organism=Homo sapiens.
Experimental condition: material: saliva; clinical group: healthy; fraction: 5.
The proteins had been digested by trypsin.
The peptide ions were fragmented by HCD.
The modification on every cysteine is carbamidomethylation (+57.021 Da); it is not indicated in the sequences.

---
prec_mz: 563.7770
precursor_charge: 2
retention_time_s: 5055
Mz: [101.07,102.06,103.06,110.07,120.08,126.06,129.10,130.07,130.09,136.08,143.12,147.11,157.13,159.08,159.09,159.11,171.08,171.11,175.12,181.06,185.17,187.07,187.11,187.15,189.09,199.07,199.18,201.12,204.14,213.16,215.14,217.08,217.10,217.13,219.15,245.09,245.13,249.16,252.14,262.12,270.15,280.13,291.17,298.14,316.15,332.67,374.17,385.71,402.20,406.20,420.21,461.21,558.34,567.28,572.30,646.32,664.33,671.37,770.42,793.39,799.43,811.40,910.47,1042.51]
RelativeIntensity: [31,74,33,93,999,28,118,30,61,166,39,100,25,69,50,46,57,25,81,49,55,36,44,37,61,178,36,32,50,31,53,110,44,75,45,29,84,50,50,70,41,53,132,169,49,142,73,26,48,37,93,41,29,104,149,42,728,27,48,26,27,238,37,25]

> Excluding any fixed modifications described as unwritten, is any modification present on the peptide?
Yes, report deamidation on Q1.

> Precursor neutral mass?
1125.539 Da; that is (m/z − 1.00728) times 2.

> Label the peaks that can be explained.
147.11 [y1], 204.14 [y2], 291.17 [y3], 420.21 [y4], 567.28 [y5], 664.33 [y6], 332.67 [y6²⁺], 811.40 [y7], 406.20 [y7²⁺], 910.47 [y8], 217.08 [b2], 316.15 [b3], 129.10 [y1-H2O], 130.09 [y1-NH3], 187.11 [y2-NH3], 402.20 [y4-H2O], 646.32 [y6-H2O], 793.39 [y7-H2O], 199.07 [b2-H2O], 298.14 [b3-H2O], 102.06 [a1], 189.09 [a2], 217.13 [internal FP-CO], 245.13 [internal FP], 374.17 [internal PFE], 461.21 [internal PFES], 120.08 [imm F]

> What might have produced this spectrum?
Q(+0.98)SVFPFESGK (99%)

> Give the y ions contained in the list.
y1, y2, y3, y4, y5, y6, y7 and y8.

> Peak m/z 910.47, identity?
m/z 910.47 is assigned as y8, that is, the last 8 residues (VFPFESGK), charge 1+.